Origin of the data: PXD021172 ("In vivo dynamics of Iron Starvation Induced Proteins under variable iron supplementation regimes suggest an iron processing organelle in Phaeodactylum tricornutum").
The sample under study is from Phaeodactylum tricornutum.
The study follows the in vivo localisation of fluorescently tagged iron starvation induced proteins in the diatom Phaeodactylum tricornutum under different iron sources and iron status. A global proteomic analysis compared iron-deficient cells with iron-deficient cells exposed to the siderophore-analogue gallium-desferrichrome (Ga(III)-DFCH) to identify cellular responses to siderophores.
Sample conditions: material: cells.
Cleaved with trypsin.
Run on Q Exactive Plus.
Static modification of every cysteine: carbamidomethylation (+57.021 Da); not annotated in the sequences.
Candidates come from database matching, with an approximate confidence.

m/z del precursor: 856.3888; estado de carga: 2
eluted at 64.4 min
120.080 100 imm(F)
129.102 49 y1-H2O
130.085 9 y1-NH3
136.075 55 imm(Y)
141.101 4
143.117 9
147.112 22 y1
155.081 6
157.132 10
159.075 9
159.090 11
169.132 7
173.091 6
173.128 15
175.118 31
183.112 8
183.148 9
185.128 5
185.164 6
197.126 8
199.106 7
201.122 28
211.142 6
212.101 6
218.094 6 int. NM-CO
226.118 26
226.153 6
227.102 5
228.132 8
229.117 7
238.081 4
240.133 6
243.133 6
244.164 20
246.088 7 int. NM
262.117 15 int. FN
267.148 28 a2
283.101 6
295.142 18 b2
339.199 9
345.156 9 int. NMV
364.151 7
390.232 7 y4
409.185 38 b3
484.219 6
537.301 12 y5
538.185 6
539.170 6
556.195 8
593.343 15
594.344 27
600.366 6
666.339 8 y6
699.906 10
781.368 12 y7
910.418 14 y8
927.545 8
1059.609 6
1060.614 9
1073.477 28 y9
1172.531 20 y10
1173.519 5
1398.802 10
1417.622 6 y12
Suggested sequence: FFNMVYEDEFGSVK (prob. 99%)
Calculated monoisotopic mass: 1710.7600 Da; Mass error: +1.8 ppm; Cleavages seen: 10 of 13; From protein: Serine-threonine kinase receptor-associated protein (PTTT1_LOCUS19441, A0A8J9SUN8); Observed mass: 1710.763 Da